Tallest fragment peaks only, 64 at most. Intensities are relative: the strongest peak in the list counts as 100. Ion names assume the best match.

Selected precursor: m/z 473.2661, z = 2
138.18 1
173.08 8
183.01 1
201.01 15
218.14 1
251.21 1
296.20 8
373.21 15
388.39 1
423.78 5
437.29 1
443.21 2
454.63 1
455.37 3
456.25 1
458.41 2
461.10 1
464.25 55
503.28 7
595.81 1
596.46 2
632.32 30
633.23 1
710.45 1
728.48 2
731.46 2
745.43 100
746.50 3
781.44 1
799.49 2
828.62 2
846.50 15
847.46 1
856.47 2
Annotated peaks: y4 503.28, y5 632.32, y6 745.43, y6²⁺ 373.21, b2 201.01, b4 443.21, y7-H2O 856.47, b3-H2O 296.20, a2 173.08, precursor-H2O²⁺ 464.25, y5 isotope 633.23, y6 isotope 746.50
Call: AEIEN[Deamidated]IKK - secure, 98%
PTMs: deamidation on N5; Molecular formula: C41H72N10O15; Calculated monoisotopic mass: 944.5179 Da; Precursor error: -0.2 ppm; Matched intensity: 84%; Cleavages seen: 3 of 7; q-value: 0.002

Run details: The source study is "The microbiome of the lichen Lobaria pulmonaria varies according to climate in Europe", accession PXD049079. The sample is from Lobaria pulmonaria. The protease used was trypsin. These are CID spectra acquired on LTQ Orbitrap Elite. Fragment masses are of low resolution, good to about 0.5 m/z.